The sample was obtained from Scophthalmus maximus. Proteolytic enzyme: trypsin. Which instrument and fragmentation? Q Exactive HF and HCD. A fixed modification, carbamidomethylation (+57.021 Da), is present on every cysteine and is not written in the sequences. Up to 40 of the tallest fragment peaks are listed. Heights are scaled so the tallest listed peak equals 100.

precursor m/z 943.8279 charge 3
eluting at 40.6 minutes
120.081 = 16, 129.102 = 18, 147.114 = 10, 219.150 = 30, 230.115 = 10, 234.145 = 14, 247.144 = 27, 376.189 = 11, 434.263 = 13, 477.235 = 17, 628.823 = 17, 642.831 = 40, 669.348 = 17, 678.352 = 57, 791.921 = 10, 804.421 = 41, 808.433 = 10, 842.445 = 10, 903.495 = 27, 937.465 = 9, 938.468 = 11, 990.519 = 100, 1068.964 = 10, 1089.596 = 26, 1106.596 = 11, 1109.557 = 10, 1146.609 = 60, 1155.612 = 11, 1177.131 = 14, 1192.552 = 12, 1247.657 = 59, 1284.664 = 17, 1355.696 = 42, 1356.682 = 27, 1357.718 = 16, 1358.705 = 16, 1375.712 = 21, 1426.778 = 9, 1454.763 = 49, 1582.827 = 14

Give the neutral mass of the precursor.
2828.462 Da [(m/z − 1.00728) × 3].

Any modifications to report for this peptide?
No modification to report.

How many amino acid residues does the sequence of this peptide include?
Length: 26 residues.

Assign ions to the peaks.
- y1, 147.114
- y2, 234.145
- y4, 434.263
- y7, 804.421
- y8, 903.495
- y9, 990.519
- y10, 1089.596
- y11, 1146.609
- y12, 1247.657
- y13, 1375.712
- y22++, 1177.131
- b2, 247.144
- b3, 376.189
- b4, 477.235
- b10, 1155.612
- b11, 1284.664
- b11++, 642.831
- b12, 1355.696
- b12++, 678.352
- b13, 1454.763
- b14, 1582.827
- b14++, 791.921
- b15++, 842.445
- y1-H2O, 129.102
- y13-H2O, 1357.718
- y13-NH3, 1358.705
- y25-H2O++, 1356.682
- b12-H2O++, 669.348
- a2, 219.150
- a13, 1426.778
- int QT, 230.115
- imm F, 120.081

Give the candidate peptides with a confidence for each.
VFETPNRPTIEAVQTGVSVNQQSLSK (secure)